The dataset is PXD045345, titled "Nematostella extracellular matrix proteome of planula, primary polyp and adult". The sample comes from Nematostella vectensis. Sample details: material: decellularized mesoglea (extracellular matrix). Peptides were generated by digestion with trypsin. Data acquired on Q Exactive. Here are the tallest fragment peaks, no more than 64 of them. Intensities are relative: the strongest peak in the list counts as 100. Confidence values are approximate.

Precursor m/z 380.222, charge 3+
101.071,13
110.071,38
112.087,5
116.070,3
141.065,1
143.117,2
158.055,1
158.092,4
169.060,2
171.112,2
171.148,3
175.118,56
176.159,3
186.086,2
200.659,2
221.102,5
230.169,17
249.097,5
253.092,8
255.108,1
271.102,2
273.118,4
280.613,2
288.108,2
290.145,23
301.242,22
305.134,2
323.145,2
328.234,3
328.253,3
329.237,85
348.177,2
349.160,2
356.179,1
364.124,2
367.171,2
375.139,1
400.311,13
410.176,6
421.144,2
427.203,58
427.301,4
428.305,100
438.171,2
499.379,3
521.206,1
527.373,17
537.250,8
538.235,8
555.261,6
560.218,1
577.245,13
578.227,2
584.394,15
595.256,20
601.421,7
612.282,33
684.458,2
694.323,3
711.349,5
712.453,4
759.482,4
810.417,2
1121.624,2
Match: [TMT6plex]-VVVGQHDR 99%
Molecular formula: C46[13C]4H84N15[15N]O14
Calculated mass: 1137.6457 Da
Explained intensity: 87%
Backbone bonds with an ion: 7 of 7
Protein: Peptidase S1 domain-containing protein (NEMVEDRAFT_v1g83864, A7RJF4)
Measured neutral mass: 1137.644 Da
Residues the ladder does not order: none
Explained peaks:
101.071: Imm-Q
110.071: Imm-H
112.087: Imm-R-NH3
158.092: y1-NH3
175.118: y1
186.086: int. GQ
230.169: intact tag
253.092: int. HD
273.118: y2-NH3
290.145: y2
301.242: a1
323.145: int. GQH
329.237: b1
356.179: y6 2+
400.311: a2
410.176: y3-NH3
427.203: y3
428.305: b2
438.171: int. GQHD
499.379: a3
527.373: b3
537.250: y4-H2O
538.235: y4-NH3
555.261: y4
584.394: b4
595.256: y5-NH3
612.282: y5
684.458: a5
694.323: y6-NH3
711.349: y6
712.453: b5
810.417: y7